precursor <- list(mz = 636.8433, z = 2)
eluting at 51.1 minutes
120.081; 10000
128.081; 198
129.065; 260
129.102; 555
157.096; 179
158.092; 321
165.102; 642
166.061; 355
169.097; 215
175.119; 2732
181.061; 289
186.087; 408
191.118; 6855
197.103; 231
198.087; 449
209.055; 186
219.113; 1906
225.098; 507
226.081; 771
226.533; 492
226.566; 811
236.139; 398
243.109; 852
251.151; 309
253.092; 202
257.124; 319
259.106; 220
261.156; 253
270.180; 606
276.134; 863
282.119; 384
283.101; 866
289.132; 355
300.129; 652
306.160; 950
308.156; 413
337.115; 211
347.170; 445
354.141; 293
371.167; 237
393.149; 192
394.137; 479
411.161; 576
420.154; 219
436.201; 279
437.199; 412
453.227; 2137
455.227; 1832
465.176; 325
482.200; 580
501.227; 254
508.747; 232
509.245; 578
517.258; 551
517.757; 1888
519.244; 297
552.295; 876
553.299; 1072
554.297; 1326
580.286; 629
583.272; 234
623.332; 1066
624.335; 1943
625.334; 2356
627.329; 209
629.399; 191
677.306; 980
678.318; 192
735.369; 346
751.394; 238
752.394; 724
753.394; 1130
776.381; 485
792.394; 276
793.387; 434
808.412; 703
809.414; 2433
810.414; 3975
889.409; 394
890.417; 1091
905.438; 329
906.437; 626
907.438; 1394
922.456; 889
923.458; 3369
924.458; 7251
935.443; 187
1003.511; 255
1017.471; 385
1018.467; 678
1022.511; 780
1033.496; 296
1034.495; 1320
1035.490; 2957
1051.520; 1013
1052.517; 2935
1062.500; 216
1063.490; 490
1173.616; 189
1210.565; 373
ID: VGLLNVGTEENK (confidence 0.90)
Share of listed intensity explained: 6%; Bond coverage: 8 of 11; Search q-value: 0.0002; Protein's organism: Fervidobacterium pennivorans; Order not shown by the fragments: G7-T8, N11-K12
Assigned peaks: a2 at 129.102, b2 at 157.096, y2 at 261.156, b3 at 270.180, y8-NH3++ at 437.199, y4-H2O at 501.227, y4 at 519.244, y6 at 677.306, y7 at 776.381, y8 at 890.417, y9 at 1003.511, y11 at 1173.616

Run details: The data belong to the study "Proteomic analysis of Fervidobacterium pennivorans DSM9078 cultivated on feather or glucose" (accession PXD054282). Species: Fervidobacterium pennivorans DSM 9078. Conditions of this sample: strain: DSM 9078; genome: CP003260. Digestion of the proteins employed trypsin. The spectra were recorded on Orbitrap Exploris 480.